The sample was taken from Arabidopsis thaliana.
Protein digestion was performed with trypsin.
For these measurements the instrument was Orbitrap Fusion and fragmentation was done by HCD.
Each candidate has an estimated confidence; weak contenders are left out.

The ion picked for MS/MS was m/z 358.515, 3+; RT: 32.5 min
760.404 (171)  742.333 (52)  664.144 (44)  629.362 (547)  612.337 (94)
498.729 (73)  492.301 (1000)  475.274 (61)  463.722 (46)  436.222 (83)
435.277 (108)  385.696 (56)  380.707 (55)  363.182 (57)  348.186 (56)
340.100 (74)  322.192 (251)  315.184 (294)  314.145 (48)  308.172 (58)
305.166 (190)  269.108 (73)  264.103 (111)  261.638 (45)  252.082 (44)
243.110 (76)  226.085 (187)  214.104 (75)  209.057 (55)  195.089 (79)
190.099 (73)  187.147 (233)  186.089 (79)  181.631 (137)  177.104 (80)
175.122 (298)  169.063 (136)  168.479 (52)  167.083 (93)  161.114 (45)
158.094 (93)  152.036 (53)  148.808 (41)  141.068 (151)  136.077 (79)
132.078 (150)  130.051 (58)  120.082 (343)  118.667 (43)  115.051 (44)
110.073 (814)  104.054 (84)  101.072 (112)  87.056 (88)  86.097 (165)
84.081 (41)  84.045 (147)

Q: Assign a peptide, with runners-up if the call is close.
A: ANQMHGLFR
Confidence: high, 99%

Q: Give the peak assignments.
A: {"y1+": 175.12, "y2+": 322.19, "y3+": 435.28, "y4+": 492.30, "y5+": 629.36, "y5++": 315.18, "y6+": 760.40, "y6++": 380.71, "b2+": 186.09, "y2-NH3+": 305.17, "y4-NH3+": 475.27, "y5-NH3+": 612.34, "y7-NH3++": 436.22, "b2-NH3+": 169.06, "a2+": 158.09, "internal-HG": 195.09, "internal-MH": 269.11, "Imm-Q-NH3": 84.05, "Imm-L/I": 86.10, "Imm-N": 87.06, "Imm-Q": 101.07, "Imm-M": 104.05, "Imm-H": 110.07, "Imm-F": 120.08}

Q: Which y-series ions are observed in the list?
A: y1, y2, y3, y4, y5 and y6.

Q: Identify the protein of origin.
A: Large ribosomal subunit protein uL6c (RPL6, O23049), residues 104 to 112; the same sequence is also encoded elsewhere (other genes: 1).

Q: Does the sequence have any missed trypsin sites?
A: No missed sites.